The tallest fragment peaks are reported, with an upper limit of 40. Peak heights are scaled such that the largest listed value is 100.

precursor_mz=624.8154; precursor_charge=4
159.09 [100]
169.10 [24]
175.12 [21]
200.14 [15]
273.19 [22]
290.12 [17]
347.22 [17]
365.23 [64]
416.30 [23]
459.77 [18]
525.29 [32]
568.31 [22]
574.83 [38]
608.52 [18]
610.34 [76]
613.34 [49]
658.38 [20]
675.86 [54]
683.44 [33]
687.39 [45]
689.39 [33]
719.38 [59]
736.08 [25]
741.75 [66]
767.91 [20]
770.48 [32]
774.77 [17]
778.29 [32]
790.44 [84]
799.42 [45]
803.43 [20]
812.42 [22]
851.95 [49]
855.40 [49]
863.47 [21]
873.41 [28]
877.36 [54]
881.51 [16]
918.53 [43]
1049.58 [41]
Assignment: EGLAKC[Carbamidomethyl]VDWSMAVMKTGTDKLR
ID confidence: 99%
Calculated monoisotopic mass: 2495.2335 Da
Error: -0.4 ppm
Intensity explained: 51%
Bonds covered: 11 of 21
Interpreted peaks: imm. W (159.09); y1 (175.12); y3-NH3++ (200.14); SMA internal (290.12); y3 (416.30); y8++ (459.77); y9++ (525.29); y10++ (574.83); y11++ (610.34); y12++ (675.86); y6 (689.39); y13++ (719.38); y7 (790.44); y14++ (812.42); b8-H2O (855.40); b8 (873.41); y8 (918.53); y9 (1049.58)

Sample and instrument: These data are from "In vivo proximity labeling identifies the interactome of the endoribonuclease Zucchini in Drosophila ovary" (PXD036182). Source organism: Drosophila melanogaster. Recorded for this sample: material: ovary; genotype: transgenic Zucchini-TurboID; treatment: bait: Zucchini-TurboID; extract: streptavidin-enriched biotinylated peptides. The proteins were cleaved with trypsin. The instrument was Orbitrap Eclipse, and the fragmentation method was HCD.